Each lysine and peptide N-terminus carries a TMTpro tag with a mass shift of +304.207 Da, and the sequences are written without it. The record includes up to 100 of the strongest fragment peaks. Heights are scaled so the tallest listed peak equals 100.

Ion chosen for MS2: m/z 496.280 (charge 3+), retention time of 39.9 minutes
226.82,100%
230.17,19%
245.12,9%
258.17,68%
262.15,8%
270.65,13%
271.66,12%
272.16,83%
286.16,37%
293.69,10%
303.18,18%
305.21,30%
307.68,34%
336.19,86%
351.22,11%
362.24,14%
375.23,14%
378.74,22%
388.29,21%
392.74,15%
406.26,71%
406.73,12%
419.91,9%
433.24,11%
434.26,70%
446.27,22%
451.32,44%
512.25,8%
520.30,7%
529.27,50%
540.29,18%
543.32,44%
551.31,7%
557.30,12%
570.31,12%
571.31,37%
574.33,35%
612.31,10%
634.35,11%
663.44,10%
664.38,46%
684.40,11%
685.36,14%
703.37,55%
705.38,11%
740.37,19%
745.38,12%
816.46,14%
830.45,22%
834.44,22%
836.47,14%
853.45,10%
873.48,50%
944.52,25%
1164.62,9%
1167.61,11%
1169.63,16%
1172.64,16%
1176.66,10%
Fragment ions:
245.12  y2-NH3
262.15  y2
272.16  b2++
305.21  tag ion
307.68  b3++
336.19  b4++
375.23  y3
392.74  b5++
406.26  b1
446.27  y4
543.32  b2
557.30  y5-NH3
574.33  y5
685.36  y6-H2O
703.37  y6
816.46  y7
873.48  y8
944.52  y9
Putative IDs:
- THAGIEQAISR: secure
PTMs: only the fixed ones
Intensity explained: 41%
Cleavages seen: 9 of 10
Order taken from the database: S10-R11

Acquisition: The digest was prepared with trypsin. The mass spectrometer used for acquisition was Orbitrap Fusion Lumos.